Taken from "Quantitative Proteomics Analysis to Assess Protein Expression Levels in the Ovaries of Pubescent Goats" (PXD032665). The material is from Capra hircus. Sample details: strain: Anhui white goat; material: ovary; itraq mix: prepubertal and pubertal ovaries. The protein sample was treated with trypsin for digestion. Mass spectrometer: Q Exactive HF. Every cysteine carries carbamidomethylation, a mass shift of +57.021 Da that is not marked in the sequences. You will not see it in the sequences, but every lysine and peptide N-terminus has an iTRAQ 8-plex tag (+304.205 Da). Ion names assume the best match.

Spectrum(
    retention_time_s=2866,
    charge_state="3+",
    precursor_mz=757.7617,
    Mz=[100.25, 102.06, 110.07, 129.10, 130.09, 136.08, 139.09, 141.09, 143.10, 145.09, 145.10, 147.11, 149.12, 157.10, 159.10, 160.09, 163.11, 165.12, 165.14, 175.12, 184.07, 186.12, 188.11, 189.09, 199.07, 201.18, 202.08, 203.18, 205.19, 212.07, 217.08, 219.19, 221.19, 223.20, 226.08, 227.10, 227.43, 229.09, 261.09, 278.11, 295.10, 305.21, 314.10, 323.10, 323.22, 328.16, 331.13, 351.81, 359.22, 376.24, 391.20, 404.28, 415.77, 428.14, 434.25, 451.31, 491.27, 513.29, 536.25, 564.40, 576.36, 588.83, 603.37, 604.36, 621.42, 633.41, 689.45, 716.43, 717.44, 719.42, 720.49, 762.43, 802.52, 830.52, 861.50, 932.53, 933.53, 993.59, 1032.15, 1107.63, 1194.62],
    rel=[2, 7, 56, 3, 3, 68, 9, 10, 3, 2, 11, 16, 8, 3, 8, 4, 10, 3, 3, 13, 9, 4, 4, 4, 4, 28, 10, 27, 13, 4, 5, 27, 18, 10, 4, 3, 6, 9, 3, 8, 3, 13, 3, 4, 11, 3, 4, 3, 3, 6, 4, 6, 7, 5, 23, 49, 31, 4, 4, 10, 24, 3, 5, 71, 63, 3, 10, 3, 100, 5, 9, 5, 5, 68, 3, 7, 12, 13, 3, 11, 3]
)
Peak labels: 451.31 is y1+; 564.40 is y2+; 621.42 is y3+; 720.49 is y4+; 434.25 is b1+; 491.27 is b2+; 604.36 is b3+; 717.44 is b4+; 830.52 is b5+; 993.59 is b6+; 1107.63 is b7+; 576.36 is a3+; 689.45 is a4+; 802.52 is a5+; 129.10 is VG-CO internal; 157.10 is VG internal; 184.07 is NS-H2O internal; 202.08 is NS internal; 278.11 is YN internal; 328.16 is NNV internal; 102.06 is imm E; 136.08 is imm Y; 305.21 is cleaved tag
Best match: EGLLLYNSENNVGLK, high
Backbone bonds with an ion: 11 of 14; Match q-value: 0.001; Order not shown by the fragments: S8-N11